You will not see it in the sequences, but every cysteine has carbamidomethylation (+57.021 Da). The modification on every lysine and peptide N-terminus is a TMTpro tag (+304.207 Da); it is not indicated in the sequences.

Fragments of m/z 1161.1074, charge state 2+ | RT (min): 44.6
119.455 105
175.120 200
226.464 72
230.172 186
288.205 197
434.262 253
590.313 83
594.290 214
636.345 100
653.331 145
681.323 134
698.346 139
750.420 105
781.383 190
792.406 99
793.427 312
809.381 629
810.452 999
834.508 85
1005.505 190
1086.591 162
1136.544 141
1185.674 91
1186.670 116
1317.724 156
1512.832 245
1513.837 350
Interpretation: ECSQPVMVYIPPQAELR
How sure: 99%
Other contenders: none in contention
Elemental formula: C96[13C]7H166N24[15N]2O30S2; Intensity explained: 80%; Cleavages seen: 10 of 16; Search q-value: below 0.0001; From protein: Acetyl-CoA carboxylase 1 (Acaca, Q5SWU9); Position in protein: 2072-2088; Measured neutral mass: 2320.200 Da; Order not shown by the fragments: P5-V6, Y9-I10, P11-E15
Peak labels: {"y1": 175.120, "y2": 288.205, "b1": 434.262, "b2": 594.290, "a3": 653.331, "b3": 681.323, "a4": 781.383, "y7-17": 793.427, "b4": 809.381, "y7": 810.452, "b6": 1005.505, "y9": 1086.591, "b7": 1136.544, "y10": 1185.674, "y10 isotope": 1186.670, "y13": 1512.832, "y13 isotope": 1513.837}

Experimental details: Taxonomy: Mus musculus. Conditions of this sample: material: medial prefrontal cortex. Protease: trypsin. MS/MS acquired on Orbitrap Fusion Lumos.